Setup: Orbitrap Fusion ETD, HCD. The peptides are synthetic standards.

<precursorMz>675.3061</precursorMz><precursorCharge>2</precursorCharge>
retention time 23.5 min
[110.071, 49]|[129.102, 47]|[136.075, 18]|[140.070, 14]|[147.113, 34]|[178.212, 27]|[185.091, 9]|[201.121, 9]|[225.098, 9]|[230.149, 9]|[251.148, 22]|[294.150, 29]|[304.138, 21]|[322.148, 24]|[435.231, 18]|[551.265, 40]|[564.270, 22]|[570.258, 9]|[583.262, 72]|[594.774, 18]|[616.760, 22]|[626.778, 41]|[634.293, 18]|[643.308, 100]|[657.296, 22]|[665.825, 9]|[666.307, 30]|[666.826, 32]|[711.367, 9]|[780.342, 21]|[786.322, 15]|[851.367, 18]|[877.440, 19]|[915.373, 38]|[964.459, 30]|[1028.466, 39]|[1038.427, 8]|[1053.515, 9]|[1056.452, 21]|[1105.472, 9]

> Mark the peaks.
147.113,y1
294.150,y2
570.258,y4
786.322,y6
915.373,y7
1028.466,y8
583.262,y9^2+
626.778,y10^2+
185.091,b2
322.148,b3
435.231,b4
564.270,b5
780.342,b7
1056.452,b9
129.102,y1-H2O
230.149,y2-CH4SO
851.367,y7-CH4SO
964.459,y8-CH4SO
551.265,y9-CH4SO^2+
594.774,y10-CH4SO^2+
304.138,b3-H2O
1038.427,b9-H2O
643.308,parent-CH4SO^2+
666.307,parent-H2O^2+
225.098,int SH
251.148,int HL
110.071,immonium H

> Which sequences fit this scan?
* PSHLESEFEM(+15.99)K (prob. 0.99)

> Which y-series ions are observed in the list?
y1, y2, y4, y6, y7, y8, y9 and y10.